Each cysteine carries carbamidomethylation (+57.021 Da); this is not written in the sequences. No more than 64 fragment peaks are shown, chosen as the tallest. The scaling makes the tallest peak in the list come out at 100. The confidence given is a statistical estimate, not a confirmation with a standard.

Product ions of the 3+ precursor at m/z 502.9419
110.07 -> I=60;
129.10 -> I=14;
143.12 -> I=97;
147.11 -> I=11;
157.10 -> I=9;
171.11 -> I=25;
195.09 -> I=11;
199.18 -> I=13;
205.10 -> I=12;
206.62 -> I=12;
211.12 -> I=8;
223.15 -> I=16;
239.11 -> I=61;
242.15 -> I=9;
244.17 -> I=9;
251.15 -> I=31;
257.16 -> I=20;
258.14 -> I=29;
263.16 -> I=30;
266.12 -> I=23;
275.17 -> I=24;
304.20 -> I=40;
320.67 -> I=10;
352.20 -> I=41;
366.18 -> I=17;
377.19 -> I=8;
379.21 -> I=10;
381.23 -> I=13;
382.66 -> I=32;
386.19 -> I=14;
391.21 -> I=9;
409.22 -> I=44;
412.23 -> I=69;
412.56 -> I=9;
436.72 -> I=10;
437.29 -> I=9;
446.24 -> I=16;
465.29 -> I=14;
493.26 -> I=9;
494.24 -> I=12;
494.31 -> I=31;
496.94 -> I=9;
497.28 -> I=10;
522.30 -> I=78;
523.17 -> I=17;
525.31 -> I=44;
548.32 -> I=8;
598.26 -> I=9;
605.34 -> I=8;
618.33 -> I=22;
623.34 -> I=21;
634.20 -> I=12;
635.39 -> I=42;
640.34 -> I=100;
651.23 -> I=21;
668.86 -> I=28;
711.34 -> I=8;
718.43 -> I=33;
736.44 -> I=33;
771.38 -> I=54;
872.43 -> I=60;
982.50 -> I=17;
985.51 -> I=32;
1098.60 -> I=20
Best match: GLTHLITMDLHQK
Match probability: 50%
Other contenders: GLTHIITMDLHQK (50%)
Assignments for the first candidate: 110.07 is H immonium | 129.10 is y1-H2O | 143.12 is a2 | 147.11 is y1 | 171.11 is b2 | 206.62 is y3++ | 211.12 is internal TH-CO | 223.15 is internal HL-CO | 239.11 is internal TH | 244.17 is a3 | 251.15 is internal HL | 257.16 is y2-H2O | 258.14 is y2-NH3 | 263.16 is y4++ | 266.12 is internal HQ | 275.17 is y2 | 320.67 is y5++ | 352.20 is internal LTH | 366.18 is internal DLH | 377.19 is y6-H2O++ | 379.21 is internal LHQ | 381.23 is a4 | 386.19 is y6++ | 391.21 is b4-H2O | 409.22 is b4 | 412.23 is y3 | 412.56 is y10+++ | 436.72 is y7++ | 446.24 is y11+++ | 465.29 is internal LTHL | 493.26 is y8++ | 494.24 is internal DLHQ | 494.31 is a5 | 496.94 is prec-H2O+++ | 522.30 is b5 | 525.31 is y4 | 618.33 is y10++ | 635.39 is b6 | 640.34 is y5 | 668.86 is y11++ | 718.43 is b7-H2O | 736.44 is b7 | 771.38 is y6 | 872.43 is y7 | 982.50 is b9 | 985.51 is y8 | 1098.60 is y9

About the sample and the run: Biological source: Homo sapiens. Fragmented by HCD.